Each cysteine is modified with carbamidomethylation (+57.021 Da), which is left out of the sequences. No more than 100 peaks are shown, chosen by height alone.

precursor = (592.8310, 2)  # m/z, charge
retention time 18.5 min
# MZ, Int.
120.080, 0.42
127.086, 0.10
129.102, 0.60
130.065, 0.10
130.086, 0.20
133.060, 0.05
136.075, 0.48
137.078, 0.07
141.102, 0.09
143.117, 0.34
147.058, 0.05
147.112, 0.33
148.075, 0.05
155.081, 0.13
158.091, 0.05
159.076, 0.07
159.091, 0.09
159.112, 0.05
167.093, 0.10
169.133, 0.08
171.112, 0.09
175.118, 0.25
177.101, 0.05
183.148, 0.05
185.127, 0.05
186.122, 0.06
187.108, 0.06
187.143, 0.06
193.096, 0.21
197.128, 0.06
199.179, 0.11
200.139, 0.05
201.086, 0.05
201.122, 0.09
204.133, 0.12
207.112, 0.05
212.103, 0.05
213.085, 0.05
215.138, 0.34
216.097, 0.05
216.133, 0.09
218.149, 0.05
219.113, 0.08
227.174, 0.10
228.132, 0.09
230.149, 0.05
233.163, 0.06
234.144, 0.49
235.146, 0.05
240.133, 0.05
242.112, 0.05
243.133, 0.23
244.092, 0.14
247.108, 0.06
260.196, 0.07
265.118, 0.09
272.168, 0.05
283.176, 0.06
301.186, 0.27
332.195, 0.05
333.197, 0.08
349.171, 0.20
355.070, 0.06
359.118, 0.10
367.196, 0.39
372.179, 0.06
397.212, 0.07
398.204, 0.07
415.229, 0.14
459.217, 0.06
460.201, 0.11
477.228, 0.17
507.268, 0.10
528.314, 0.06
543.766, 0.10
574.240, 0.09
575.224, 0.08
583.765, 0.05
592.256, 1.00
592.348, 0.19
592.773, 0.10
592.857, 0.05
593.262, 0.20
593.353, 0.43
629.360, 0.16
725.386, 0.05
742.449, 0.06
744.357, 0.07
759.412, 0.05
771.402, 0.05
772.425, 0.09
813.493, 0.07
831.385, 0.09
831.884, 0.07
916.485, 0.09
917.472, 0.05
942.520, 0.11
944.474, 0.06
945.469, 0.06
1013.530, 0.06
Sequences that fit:
- LEEALTINPGK, 99%
Mods: none
Precursor mass error: +2.2 ppm
Intensity explained: 24%
Backbone bonds with an ion: 9 of 10
Stretches of unproven order: L1-E2
Ion assignments: y1-H2O at 129.102 | y1-NH3 at 130.086 | y1 at 147.112 | y2-H2O at 186.122 | y2-NH3 at 187.108 | y2 at 204.133 | a2 at 215.138 | b2 at 243.133 | y3-H2O at 283.176 | y3 at 301.186 | b3 at 372.179 | y4-NH3 at 398.204 | y4 at 415.229 | y5 at 528.314 | y6 at 629.360 | y7 at 742.449 | y8 at 813.493 | y9 at 942.520

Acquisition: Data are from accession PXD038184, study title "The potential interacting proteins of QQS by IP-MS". The sample was sourced from Arabidopsis thaliana. Sample details: material: anthers; time: flower stage 12-15; extract: immunoprecipitate. Enzymatic digestion was performed using trypsin. Peptides were fragmented with HCD and the spectra were recorded on LTQ.